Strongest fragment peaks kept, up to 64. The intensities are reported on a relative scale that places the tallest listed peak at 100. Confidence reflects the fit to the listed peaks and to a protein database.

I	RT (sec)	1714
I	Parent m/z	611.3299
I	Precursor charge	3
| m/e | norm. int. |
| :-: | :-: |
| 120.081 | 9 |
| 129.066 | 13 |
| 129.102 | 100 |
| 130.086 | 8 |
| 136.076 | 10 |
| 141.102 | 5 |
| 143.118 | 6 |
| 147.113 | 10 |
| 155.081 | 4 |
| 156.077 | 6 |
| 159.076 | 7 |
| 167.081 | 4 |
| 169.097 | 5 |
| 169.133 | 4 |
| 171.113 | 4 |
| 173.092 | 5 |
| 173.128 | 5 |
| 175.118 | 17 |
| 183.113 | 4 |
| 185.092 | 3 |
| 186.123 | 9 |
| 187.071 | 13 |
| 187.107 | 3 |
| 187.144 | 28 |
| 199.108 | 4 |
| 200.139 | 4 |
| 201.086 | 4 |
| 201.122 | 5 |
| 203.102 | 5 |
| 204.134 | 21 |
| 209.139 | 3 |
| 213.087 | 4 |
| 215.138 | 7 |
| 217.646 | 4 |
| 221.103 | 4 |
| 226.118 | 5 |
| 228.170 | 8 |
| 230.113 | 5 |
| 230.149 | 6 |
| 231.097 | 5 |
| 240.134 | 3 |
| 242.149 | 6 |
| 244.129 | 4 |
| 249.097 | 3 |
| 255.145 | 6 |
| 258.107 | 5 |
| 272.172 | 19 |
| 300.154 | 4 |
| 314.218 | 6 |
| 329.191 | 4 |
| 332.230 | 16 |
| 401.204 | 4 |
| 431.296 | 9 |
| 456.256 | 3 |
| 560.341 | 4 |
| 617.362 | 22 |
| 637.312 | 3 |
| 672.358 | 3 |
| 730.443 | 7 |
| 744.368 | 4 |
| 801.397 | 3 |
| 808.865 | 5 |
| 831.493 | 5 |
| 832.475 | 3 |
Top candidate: AGETKGKAEETLGEVKGK
How sure: 0.99
Modified residues: none
Formula: C77H134N22O29
Calculated mass: 1830.9687 Da
Intensity explained: 49%
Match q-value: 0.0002
Protein match: LEA domain protein (ALT_1639, A0AAN5YR63)
Neutral mass: 1830.968 Da
Assigned peaks: b2 (129.066), y1-H2O (129.102), y1-NH3 (130.086), y1 (147.113), y2-H2O (186.123), y2-NH3 (187.107), y2 (204.134), a3 (230.113), b5^2 (244.129), b3 (258.107), int LGE (300.154), y3-H2O (314.218), y3 (332.230), int ETLG (401.204), y4 (431.296), y5 (560.341), y6 (617.362), b7 (672.358), y7 (730.443), y8 (831.493)

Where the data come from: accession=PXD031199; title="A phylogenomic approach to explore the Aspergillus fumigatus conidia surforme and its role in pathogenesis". Trypsin shaving of 1e9 conidia for 5 min at 37 C, filtered, acidified, dried; nanoLC (C18, 90 min gradient) on Q Exactive HF, Top15 DDA, positive mode. Sample conditions: material: conidial surface peptides (trypsin shaving); medium: potato dextrose agar. The sample was digested using trypsin. Recorded on Q Exactive HF.